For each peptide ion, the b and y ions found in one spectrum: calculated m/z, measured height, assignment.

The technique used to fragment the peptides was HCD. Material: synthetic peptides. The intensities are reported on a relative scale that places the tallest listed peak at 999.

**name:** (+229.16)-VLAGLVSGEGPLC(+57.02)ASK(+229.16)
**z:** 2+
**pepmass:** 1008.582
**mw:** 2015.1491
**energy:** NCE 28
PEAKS
1) {329.239, 909} b1
2) {376.276, 390} y1
3) {442.323, 779} b2
4) {463.308, 390} y2
5) {513.360, 869} b3
6) {534.345, 280} y3
7) {570.381, 390} b4
8) {574.303, 10} y9++
9) {617.819, 30} y10++
10) {667.353, 20} y11++
11) {683.465, 869} b5
12) {694.376, 250} y4
13) {723.895, 10} y12++
14) {752.406, 20} y13++
15) {782.534, 999} b6
16) {787.924, 20} y14++
17) {807.460, 20} y5
18) {844.466, 90} y15++
19) {869.566, 430} b7
20) {904.512, 280} y6
21) {926.587, 120} b8
22) {961.534, 769} y7
23) {1055.630, 490} b9
24) {1090.576, 130} y8
25) {1112.651, 170} b10
26) {1147.598, 300} y9
27) {1234.630, 609} y10
28) {1322.788, 70} b12
29) {1333.698, 250} y11
30) {1446.782, 40} y12
31) {1482.819, 30} b13
32) {1503.804, 150} y13
33) {1553.856, 30} b14
34) {1574.841, 80} y14
35) {1640.888, 20} b15
36) {1687.925, 50} y15

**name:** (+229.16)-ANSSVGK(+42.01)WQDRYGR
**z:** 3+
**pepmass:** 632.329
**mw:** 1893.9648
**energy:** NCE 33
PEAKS
1) {175.119, 140} y1
2) {232.140, 50} y2
3) {276.156, 999} y4++
4) {301.207, 80} b1
5) {333.670, 30} y5++
6) {395.204, 100} y3
7) {397.699, 20} y6++
8) {415.250, 40} b2
9) {458.258, 20} b7++
10) {490.738, 30} y7++
11) {502.282, 50} b3
12) {551.305, 80} y4
13) {575.791, 10} y8++
14) {589.314, 130} b4
15) {604.302, 30} y9++
16) {653.836, 10} y10++
17) {688.383, 70} b5
18) {697.352, 10} y11++
19) {740.868, 20} y12++
20) {745.404, 60} b6
21) {750.891, 30} b11++
22) {797.890, 50} y13++
23) {832.423, 10} b12++
24) {860.934, 80} b13++
25) {915.510, 80} b7

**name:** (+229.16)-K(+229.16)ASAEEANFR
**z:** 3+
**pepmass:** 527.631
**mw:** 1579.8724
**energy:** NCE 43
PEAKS
1) {175.119, 999} y1
2) {294.218, 150} b1++
3) {322.187, 80} y2
4) {329.736, 90} b2++
5) {373.252, 210} b3++
6) {408.771, 200} b4++
7) {436.230, 50} y3
8) {473.292, 619} b5++
9) {507.267, 260} y4
10) {537.813, 769} b6++
11) {573.332, 390} b7++
12) {630.353, 270} b8++
13) {636.310, 230} y5
14) {703.888, 80} b9++
15) {765.353, 60} y6
16) {836.390, 70} y7
17) {923.422, 140} y8
18) {994.459, 170} y9

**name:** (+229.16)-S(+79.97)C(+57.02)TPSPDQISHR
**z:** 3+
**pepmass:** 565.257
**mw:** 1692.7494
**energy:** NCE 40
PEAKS
1) {156.593, 30} y2++
2) {175.119, 999} y1
3) {200.109, 50} y3++
4) {312.178, 490} y2
5) {378.193, 40} y6++
6) {397.169, 310} b1
7) {399.210, 959} y3
8) {426.720, 330} y7++
9) {512.294, 470} y4
10) {557.199, 80} b2
11) {640.353, 699} y5
12) {658.247, 240} b3
13) {755.379, 549} y6
14) {842.332, 70} b5
15) {852.432, 789} y7
16) {939.464, 180} y8
17) {1036.517, 90} y9

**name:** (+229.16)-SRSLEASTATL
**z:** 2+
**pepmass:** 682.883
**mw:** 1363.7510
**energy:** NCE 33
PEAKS
1) {132.102, 60} y1
2) {233.150, 450} y2
3) {304.187, 30} y3
4) {401.735, 160} b5++
5) {405.234, 10} y4
6) {437.253, 60} b6++
7) {473.303, 20} b2
8) {480.769, 120} b7++
9) {531.293, 519} b8++
10) {566.812, 999} b9++
11) {617.335, 919} b10++
12) {802.462, 30} b5
13) {873.499, 30} b6
14) {960.531, 40} b7
15) {1061.579, 50} b8
16) {1132.616, 110} b9
17) {1233.664, 20} b10